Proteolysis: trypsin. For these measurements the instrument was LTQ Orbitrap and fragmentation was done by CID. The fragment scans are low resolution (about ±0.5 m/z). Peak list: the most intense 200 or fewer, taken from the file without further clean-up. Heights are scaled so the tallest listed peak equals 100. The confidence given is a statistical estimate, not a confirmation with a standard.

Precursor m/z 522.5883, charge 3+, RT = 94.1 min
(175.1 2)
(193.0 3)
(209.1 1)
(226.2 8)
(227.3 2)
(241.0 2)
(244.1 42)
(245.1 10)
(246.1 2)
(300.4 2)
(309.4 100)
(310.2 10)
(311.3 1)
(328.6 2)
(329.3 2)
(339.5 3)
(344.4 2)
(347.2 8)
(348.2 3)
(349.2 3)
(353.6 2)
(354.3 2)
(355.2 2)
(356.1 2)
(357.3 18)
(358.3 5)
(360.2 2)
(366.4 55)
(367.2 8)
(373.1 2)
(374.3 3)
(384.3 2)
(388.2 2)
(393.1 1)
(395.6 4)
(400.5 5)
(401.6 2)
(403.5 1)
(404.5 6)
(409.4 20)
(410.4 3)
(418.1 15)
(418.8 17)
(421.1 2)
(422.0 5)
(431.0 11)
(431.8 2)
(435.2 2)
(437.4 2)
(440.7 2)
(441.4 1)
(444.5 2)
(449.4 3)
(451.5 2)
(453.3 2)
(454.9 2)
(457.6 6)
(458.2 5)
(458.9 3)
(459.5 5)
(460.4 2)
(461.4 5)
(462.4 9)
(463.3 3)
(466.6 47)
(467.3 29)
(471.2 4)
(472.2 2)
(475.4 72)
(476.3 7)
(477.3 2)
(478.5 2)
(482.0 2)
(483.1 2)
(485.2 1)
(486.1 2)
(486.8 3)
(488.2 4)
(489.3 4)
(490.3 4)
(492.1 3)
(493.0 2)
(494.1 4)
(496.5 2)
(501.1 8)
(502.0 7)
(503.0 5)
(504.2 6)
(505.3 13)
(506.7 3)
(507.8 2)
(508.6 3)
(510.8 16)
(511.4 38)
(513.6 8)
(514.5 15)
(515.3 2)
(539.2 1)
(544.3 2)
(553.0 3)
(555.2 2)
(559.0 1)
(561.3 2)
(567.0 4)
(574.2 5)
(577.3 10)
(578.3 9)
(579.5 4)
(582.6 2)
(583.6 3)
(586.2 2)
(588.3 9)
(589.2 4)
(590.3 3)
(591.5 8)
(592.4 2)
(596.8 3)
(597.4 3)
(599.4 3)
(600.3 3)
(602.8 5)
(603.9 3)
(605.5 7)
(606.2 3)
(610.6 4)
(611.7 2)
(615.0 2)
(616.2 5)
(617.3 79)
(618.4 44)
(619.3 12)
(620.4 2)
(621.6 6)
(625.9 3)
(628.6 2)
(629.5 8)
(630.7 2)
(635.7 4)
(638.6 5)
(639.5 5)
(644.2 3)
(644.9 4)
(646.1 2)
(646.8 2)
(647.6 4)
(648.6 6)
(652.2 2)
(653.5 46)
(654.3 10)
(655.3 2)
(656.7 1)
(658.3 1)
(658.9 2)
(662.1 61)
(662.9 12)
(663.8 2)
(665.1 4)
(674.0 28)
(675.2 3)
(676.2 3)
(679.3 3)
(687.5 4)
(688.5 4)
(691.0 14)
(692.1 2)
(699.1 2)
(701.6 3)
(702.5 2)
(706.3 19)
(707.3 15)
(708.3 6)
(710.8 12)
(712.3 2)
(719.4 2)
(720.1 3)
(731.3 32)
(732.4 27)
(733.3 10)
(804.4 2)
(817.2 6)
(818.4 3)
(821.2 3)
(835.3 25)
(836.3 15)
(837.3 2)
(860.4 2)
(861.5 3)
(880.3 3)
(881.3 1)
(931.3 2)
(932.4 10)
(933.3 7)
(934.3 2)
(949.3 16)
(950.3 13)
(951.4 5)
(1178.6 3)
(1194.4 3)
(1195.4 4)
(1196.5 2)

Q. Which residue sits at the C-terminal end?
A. Lysine, symbol K.

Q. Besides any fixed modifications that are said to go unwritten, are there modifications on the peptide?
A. The answer is no.

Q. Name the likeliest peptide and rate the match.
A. KAFDDEENPYLPK (very high)

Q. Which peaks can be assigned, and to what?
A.
- y2, 244.1
- y5^2, 309.4
- b3, 347.2
- y3 or y6-H2O^2, 357.3
- y6^2, 366.4
- b7-H2O^2, 409.4
- b7^2, 418.1
- y7^2, 431.0
- b8^2, 475.4
- b5, 577.3
- y5, 617.3
- b11^2, 662.1
- b6, 706.3
- y6, 731.3
- b7, 835.3
- b7 iso1, 836.3
- y7, 860.4
- b8-NH3, 932.4
- b8-NH3 iso1, 933.3
- b8, 949.3

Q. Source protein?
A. Asparagine synthetase, nodule [glutamine-hydrolyzing] (AS1, P19251, Pisum sativum), residues 432 to 444 (other genes whose proteins hold it: 3).